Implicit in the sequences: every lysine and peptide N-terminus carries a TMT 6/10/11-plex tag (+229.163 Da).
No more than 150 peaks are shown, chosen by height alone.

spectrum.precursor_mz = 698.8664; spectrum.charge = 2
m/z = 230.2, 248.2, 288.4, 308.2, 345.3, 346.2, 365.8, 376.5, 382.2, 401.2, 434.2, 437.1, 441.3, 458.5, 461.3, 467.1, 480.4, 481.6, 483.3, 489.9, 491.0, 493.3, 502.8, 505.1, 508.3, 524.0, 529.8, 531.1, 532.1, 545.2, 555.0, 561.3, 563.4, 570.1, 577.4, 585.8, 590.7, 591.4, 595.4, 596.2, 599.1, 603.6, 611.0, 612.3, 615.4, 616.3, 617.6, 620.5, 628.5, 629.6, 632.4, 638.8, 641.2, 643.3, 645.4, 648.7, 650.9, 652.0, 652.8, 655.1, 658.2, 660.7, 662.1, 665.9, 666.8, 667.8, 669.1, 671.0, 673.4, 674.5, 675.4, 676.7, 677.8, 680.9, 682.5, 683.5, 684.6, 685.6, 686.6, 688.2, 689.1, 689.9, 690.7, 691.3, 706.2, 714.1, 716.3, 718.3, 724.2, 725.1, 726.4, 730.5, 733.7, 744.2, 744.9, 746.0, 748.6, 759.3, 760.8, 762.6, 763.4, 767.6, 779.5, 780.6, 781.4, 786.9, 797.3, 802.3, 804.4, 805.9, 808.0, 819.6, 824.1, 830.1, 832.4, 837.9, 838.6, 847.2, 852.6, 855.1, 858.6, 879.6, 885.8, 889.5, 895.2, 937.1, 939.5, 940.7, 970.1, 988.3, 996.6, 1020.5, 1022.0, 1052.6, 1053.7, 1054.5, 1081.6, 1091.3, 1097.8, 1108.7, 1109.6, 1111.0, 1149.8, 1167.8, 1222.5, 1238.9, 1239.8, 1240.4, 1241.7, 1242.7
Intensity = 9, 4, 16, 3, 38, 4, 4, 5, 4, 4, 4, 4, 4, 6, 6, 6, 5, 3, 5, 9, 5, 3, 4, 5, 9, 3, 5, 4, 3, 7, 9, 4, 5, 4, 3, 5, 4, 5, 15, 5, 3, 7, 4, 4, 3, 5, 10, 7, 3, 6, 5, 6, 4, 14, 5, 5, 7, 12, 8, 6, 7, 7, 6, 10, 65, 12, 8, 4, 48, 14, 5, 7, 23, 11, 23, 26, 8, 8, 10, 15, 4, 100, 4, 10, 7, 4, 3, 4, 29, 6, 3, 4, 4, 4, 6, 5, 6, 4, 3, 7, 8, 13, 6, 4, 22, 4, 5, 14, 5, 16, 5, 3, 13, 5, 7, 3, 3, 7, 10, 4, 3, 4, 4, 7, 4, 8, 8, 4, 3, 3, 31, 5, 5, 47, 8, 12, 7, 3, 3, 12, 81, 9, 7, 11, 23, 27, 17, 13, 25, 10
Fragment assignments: 288.4 (y2) | 458.5 (y4) | 616.3 (y6) | 673.4 (y7) | 802.3 (y8) | 889.5 (y9) | 1052.6 (y10) | 345.3 (b1) | 508.3 (b2) | 595.4 (b3) | 724.2 (b4) | 781.4 (b5) | 852.6 (b6) | 939.5 (b7) | 996.6 (b8) | 1109.6 (b9) | 1222.5 (b10) | 577.4 (b3-H2O) | 763.4 (b5-H2O) | 689.9 (p-H2O++) | 674.5 (y7 iso1) | 725.1 (b4 iso1) | 1053.7 (y10 iso1)
Best match: DYSEGASGLLR (99%)
Error: -1.0 ppm | Matched intensity: 37% | Bond coverage: 10 of 10 | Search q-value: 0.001 | Precursor neutral mass: 1395.718 Da | Order not fixed by the main ion series: none

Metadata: Digestion enzyme: trypsin. Recorded with CID fragmentation (instrument: Orbitrap Fusion Lumos). Fragment m/z values are accurate only to about 0.5.